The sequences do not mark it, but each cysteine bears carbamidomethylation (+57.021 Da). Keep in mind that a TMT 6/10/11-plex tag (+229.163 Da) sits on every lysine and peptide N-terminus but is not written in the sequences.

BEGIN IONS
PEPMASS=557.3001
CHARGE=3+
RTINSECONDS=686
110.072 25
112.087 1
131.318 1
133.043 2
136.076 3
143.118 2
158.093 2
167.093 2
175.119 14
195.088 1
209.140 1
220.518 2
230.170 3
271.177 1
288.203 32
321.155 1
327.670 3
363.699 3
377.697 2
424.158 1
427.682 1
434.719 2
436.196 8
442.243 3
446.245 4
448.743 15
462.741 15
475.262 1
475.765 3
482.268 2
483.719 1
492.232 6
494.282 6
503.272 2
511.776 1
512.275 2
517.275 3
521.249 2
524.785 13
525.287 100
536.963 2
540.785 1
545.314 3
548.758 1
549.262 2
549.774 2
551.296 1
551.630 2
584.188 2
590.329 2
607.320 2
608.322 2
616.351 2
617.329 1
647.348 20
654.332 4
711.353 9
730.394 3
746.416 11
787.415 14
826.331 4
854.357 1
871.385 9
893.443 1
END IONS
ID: TDVAGGGHVGSQTVR (confident)
Modified residues: only the fixed ones; Share of listed intensity explained: 33%; Backbone bonds with an ion: 9 of 14; Observed mass: 1668.878 Da
Annotation: 110.072 -> H immonium, 647.348 -> y6+, 462.741 -> b8++, 175.119 -> y1+, 787.415 -> b7+, 746.416 -> y7+, 446.245 -> b2+, 230.170 -> whole tag, 442.243 -> y8++, 545.314 -> b3+, 730.394 -> b6+, 158.093 -> y1-NH3+, 551.630 -> precursor-H2O+++ iso1, 616.351 -> b4+, 512.275 -> b9++, 503.272 -> b9-H2O++, 590.329 -> y5+, 551.296 -> precursor-H2O+++, 112.087 -> R-NH3 immonium, 540.785 -> b10++

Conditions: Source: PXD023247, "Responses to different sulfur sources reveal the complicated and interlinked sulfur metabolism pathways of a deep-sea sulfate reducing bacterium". The material is from Oceanidesulfovibrio marinus. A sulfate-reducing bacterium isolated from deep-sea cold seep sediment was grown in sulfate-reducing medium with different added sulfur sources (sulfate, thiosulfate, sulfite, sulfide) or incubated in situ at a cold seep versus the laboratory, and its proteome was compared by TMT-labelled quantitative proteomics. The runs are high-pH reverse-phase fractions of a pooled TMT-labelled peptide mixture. Conditions of this sample: run type: fraction series; strain: CS1; material: cells. Protease for the digest: trypsin. Data were collected with HCD fragmentation on Q Exactive Plus.